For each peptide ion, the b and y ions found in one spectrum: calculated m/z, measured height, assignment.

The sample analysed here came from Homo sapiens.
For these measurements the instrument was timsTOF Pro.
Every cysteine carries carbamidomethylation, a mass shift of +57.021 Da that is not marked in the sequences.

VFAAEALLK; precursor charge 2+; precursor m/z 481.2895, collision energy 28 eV
247.144|208 b2
260.197|142 y2
318.181|195 b3
373.281|277 y3
444.318|384 y4
573.361|208 y5
644.398|393 y6
715.435|999 y7
862.503|411 y8

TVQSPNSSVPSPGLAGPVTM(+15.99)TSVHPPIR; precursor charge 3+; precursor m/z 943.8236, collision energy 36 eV
310.187|930 y5²⁺
329.182|435 b3
416.214|930 b4
482.309|890 y4
513.267|208 b5
619.367|237 y5
627.310|742 b6
675.864|999 y12²⁺
704.374|702 y13²⁺
714.342|425 b7
718.436|99 y6
801.374|574 b8
805.468|623 y7
873.472|930 y17²⁺
900.442|821 b9
906.516|485 y8
916.988|653 y18²⁺
965.514|742 y19²⁺
997.495|554 b10
1015.049|188 y20²⁺
1207.628|732 y24²⁺
1238.601|287 b13
1251.145|534 y25²⁺
1351.685|475 b14

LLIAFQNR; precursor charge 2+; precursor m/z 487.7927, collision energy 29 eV
227.175|210 b2
340.259|226 b3
411.297|131 b4
417.220|270 y3
564.289|424 y4
635.326|999 y5
686.424|95 b6
748.410|339 y6
861.494|38 y7